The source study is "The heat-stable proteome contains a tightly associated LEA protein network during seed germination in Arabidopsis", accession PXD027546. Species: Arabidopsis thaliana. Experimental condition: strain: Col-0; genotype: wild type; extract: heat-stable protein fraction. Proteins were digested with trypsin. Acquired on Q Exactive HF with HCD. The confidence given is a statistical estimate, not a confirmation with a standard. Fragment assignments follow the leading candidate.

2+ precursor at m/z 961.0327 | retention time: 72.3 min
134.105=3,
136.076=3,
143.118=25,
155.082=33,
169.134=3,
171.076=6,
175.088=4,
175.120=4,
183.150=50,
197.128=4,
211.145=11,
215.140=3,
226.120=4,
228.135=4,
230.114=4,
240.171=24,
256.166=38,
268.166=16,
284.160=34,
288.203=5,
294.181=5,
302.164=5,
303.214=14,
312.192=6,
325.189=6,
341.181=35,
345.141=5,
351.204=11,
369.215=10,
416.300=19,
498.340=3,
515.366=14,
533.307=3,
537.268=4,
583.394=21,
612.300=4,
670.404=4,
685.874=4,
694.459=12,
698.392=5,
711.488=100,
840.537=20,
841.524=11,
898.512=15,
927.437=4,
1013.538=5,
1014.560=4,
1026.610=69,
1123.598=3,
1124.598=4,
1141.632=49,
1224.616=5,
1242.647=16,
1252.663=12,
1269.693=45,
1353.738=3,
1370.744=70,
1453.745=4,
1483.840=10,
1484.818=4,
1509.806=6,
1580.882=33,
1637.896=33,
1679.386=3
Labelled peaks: 711.488 y6; 1370.744 y11; 1026.610 y8; 183.150 int PI-28; 1141.632 y9; 1269.693 y10; 256.166 a3; 341.181 b4; 284.160 b3; 155.082 int GP; 1637.896 y14; 1580.882 y13; 840.537 y7; 416.300 y3; 268.166 int IGP; 515.366 y4; 303.214 y2; 694.459 y6-17; 1252.663 y10-17; 211.145 int PI; 369.215 int GPIT; 325.189 int GIGP; 171.076 b2; 312.192 int PIT; 345.141 int TQD; 294.181 int PIT-18; 230.114 int TQ; 197.128 int PV; 228.135 int GIG; 685.874 y11^2+; 498.340 y4-17; 533.307 b6-18; 215.140 int IT; 169.134 int PV-28
Top candidate: (ac)-AGIGPITQDWEPVVIRK (99%)
Modified residues: acetylation on the N-terminus | Chemical formula: C88H141N23O25 | Calculated monoisotopic mass: 1920.0469 Da | Precursor error: +2.1 ppm | Backbone bonds with an ion: 12 of 16 | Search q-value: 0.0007 | Observed mass: 1920.051 Da